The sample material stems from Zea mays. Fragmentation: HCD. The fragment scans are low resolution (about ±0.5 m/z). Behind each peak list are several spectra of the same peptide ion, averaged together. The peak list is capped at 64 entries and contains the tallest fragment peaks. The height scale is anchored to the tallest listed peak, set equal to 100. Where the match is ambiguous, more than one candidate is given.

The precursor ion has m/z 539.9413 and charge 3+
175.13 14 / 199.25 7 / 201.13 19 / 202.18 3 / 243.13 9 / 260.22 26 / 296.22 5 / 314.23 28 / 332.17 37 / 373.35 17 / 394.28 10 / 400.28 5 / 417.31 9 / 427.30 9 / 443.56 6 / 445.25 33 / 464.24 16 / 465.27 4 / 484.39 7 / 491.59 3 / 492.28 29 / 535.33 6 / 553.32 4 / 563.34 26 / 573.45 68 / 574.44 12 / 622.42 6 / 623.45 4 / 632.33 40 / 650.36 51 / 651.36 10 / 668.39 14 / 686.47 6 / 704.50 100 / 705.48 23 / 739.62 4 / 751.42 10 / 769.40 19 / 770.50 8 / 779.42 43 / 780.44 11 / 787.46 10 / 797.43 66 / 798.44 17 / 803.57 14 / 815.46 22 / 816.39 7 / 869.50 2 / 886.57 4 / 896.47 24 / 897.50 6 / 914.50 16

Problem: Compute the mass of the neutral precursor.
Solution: Computed: 1616.802 Da. Method: (m/z − 1.00728) × 3.

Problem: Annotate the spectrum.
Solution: 704.50 -> y6, 573.45 -> y5, 797.43 -> b7-H2O, 650.36 -> b6-H2O, 492.28 -> b4-H2O, 260.22 -> y2, 563.34 -> b5-H2O, 896.47 -> b8-H2O, 705.48 -> y6 13C, 815.46 -> b7, 798.44 -> b7-H2O 13C, 373.35 -> y3, 914.50 -> b8, 668.39 -> b6, 803.57 -> y7, 574.44 -> y5 13C, 651.36 -> b6-H2O 13C, 816.39 -> b7 13C, 484.39 -> y4-H2O, 897.50 -> b8-H2O 13C, 686.47 -> y6-H2O, 553.32 -> a5

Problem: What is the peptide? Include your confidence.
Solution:
  EGWHASFVMAELIK 0.99

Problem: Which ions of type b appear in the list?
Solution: b6, b7 and b8.

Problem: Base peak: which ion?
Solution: m/z 704.50 = y6; the last 6 residues (MAELIK), charge 1+.

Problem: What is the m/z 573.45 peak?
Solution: Identity of m/z 573.45: y5 - the last 5 residues (AELIK), charge 1+.